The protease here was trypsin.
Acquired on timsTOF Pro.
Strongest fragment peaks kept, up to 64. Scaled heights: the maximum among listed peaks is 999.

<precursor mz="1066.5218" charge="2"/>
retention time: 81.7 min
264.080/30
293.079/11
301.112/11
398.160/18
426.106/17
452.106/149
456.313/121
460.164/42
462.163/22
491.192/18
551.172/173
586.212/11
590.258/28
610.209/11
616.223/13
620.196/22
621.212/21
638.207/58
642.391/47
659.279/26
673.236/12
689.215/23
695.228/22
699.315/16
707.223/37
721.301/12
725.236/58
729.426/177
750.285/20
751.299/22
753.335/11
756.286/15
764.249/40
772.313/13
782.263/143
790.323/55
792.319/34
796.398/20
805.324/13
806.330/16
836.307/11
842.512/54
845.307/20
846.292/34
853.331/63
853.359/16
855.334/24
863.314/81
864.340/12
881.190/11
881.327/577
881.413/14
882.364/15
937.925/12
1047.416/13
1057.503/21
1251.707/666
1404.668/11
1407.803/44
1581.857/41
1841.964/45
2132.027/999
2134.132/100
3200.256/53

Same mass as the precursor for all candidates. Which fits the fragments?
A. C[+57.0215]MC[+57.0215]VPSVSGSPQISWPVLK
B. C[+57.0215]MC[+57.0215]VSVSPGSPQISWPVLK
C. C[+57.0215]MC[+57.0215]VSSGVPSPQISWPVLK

Answer: C
Matched b and y ions by option: 7 for A, 8 for B and 13 for C.

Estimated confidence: almost certain, 99%
Explained peaks: 264.080 -> a2, 452.106 -> b3, 456.313 -> y4, 551.172 -> b4, 610.209 -> a5, 620.196 -> b5-H2O, 638.207 -> b5, 642.391 -> y5, 707.223 -> b6-H2O, 725.236 -> b6, 729.426 -> y6, 764.249 -> b7-H2O, 782.263 -> b7, 842.512 -> y7, 853.331 -> a8, 863.314 -> b8-H2O, 881.327 -> b8, 1047.416 -> b10-H2O, 1057.503 -> parent-H2O^2, 1251.707 -> y11, 1407.803 -> y13, 1581.857 -> y15, 2132.027 -> parent